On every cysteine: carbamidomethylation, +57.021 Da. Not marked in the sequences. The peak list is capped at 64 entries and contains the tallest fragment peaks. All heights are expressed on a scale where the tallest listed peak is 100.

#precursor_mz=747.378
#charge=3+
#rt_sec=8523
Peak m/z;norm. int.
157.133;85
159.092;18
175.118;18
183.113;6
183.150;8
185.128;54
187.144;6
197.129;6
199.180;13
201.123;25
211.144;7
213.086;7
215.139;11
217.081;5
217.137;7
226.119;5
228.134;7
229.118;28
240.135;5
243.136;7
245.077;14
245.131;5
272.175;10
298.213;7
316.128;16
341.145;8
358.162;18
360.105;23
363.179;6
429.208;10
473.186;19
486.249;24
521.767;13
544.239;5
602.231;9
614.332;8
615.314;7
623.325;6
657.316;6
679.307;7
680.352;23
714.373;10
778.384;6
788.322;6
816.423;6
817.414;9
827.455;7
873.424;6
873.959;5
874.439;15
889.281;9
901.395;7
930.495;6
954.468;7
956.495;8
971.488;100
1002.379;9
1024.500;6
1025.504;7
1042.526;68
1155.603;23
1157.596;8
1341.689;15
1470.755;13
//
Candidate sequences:
  ALLDEDIEWIAPGHGFLMGR | 99%
Formula: C102H154N26O29S
Theoretical neutral mass: 2239.1096 Da
Share of listed intensity explained: 78%
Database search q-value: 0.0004
Protein: Metallo-beta-lactamase-like protein (Rmet_1644, Q1LMU9)
Position in protein: 466-485
Organism: Cupriavidus metallidurans
Precursor neutral mass: 2239.112 Da
Ions assigned:
157.13,a2
159.09,imm. W
175.12,y1
185.13,b2
201.12,int LD-28
215.14,int IE-28
217.08,int DE-28
217.14,int LM-28
226.12,int APG
229.12,int LD
243.14,int IE
245.08,int DE
245.13,int LM
298.21,b3
316.13,int EW
358.16,int LDE
360.11,int DED
363.18,y3
429.21,y8-17^2
473.19,int LDED
486.25,y9^2
521.77,y10^2
544.24,int DIEW
623.33,y5
657.32,b6
680.35,y6
817.41,y7
874.44,y8
954.47,y9-17
971.49,y9
1024.50,b19-18^2
1025.50,y10-17
1042.53,y10
1155.60,y11
1341.69,y12
1470.76,y13

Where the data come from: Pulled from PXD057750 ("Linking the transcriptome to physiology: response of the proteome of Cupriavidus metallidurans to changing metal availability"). Organism: Cupriavidus metallidurans CH34. Conditions of this sample: medium: Tris-buffered mineral salt medium with sodium gluconate. Proteins were cut into peptides with trypsin. Instrument used: Orbitrap Exploris 480. Fragmentation used: HCD.